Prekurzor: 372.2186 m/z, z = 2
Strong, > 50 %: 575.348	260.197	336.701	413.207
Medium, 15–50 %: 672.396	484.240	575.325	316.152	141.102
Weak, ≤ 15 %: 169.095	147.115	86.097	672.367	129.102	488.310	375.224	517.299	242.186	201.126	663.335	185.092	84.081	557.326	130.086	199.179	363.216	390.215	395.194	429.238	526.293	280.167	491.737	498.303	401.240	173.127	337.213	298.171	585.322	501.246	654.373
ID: APSLDIK 99%
Modified residues: none | Calculated mass: 742.4225 Da | Precursor error: +0.2 ppm | Share of listed intensity explained: 83% | Protein match: Neuroblast differentiation-associated protein AHNAK (AHNAK, Q09666) | Measured neutral mass: 742.423 Da
Annotation:
immonium K-NH3	84.08
immonium L/I	86.10
y1-H2O	129.10
y1-NH3	130.09
a2	141.10
y1	147.12
b2	169.10
internal-PS	185.09
internal-SL	201.13
y2-H2O	242.19
y2	260.20
internal-SLD	316.15
y6(2+)	336.70
precursor-H2O(2+)	363.22
y3	375.22
internal-PSLD	413.21
internal-SLDI	429.24
b5	484.24
y4	488.31
internal-PSLDI	526.29
y5-H2O	557.33
y5	575.35
y6	672.40

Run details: The sample was sourced from Homo sapiens. Deep one-shot shotgun proteome profiling of an adult human dermal fibroblast cell line using a two-meter monolithic silica C18 capillary column without prefractionation. Triplicate measurements were merged to build a customised protein database for a project on iPS cells. Protease used: trypsin. Data acquired on TripleTOF 5600.